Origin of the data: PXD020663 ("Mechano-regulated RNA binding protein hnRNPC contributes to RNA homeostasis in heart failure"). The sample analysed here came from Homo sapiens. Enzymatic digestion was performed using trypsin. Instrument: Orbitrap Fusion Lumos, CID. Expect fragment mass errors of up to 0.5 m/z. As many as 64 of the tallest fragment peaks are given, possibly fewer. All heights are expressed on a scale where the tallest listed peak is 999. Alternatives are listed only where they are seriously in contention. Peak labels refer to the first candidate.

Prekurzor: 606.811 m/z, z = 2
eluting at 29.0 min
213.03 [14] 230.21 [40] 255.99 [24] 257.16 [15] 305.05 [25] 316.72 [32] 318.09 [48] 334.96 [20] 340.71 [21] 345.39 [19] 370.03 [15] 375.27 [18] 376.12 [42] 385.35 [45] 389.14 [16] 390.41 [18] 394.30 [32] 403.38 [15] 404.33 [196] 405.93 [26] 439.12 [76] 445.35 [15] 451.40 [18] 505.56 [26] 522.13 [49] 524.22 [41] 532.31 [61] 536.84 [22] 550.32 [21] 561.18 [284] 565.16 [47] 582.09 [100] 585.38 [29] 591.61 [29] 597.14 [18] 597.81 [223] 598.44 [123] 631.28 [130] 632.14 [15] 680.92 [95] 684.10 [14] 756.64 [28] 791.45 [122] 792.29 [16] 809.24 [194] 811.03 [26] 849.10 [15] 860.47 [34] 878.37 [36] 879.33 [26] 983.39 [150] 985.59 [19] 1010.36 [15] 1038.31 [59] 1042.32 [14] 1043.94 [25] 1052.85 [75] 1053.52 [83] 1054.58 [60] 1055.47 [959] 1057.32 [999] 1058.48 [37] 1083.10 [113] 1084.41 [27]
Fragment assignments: 334.96 [y2 +C[Carbamidomethyl]R]; 582.09 [y4 +C[Carbamidomethyl]S]; 680.92 [y5 +V]; 809.24 [y6 +Q]; 404.33 [b1 +[TMTpro]-V]; 532.31 [b2 +Q]; 631.28 [b3 +V]; 791.45 [b4 +C[Carbamidomethyl]]; 878.37 [b5 +S]; 1038.31 [b6 +C[Carbamidomethyl]]; 318.09 [y2-NH3]; 565.16 [y4-NH3]; 860.47 [b5-H2O]; 376.12 [a1]; 597.81 [precursor-H2O++]; 632.14 [b3 iso1]; 879.33 [b5 iso1]
Ranking: {"[TMTpro]-VQVC[Carbamidomethyl]SC[Carbamidomethyl]R": 0.98}
Chemical formula: C42[13C]7H86N14[15N]2O15S2; Calculated mass: 1211.6076 Da; Bond coverage: 6 of 6; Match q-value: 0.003; Protein match: Cadherin-13 (CDH13, P55290)